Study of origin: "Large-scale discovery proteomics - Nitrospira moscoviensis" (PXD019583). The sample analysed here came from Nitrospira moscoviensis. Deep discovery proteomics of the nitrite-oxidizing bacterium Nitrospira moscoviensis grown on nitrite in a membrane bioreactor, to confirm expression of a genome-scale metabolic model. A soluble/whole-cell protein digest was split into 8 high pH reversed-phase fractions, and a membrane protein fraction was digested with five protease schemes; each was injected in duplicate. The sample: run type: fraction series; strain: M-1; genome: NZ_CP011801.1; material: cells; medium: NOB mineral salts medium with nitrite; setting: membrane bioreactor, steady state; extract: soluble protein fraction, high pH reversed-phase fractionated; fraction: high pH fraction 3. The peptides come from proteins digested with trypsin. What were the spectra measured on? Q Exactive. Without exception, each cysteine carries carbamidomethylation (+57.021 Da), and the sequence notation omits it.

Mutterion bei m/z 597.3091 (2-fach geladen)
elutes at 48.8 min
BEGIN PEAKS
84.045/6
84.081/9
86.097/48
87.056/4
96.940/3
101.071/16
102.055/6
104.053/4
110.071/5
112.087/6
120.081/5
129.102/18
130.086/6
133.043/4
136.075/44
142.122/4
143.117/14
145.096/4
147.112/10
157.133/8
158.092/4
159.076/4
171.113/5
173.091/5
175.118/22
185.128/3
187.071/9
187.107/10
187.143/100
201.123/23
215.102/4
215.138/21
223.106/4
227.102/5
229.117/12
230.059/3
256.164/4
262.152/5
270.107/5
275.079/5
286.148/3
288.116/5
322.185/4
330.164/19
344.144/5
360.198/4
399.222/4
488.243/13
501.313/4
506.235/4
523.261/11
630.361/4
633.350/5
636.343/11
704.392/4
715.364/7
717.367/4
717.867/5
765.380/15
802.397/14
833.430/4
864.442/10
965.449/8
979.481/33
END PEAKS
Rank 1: TIDVEIYGQR, 99%
Monoisotopic mass: 1192.6088 Da
Mass error: -4.3 ppm
Species: Nitrospira moscoviensis
Measured neutral mass: 1192.604 Da
Residues whose order the peaks leave open: T1-I2, G8-Q9
Fragment matches:
mz,ion
84.045,E-H2O immonium
86.097,L/I immonium
101.071,Q immonium
102.055,E immonium
112.087,R-NH3 immonium
136.075,Y immonium
158.092,y1-NH3
175.118,y1
187.107,DV-CO internal
187.143,a2
201.123,ID-CO internal
215.102,DV internal
215.138,b2
229.117,ID internal
286.148,y2-NH3
330.164,b3
344.144,DVE internal
360.198,y3
506.235,y4-NH3
523.261,y4
636.343,y5
765.380,y6
864.442,y7
979.481,y8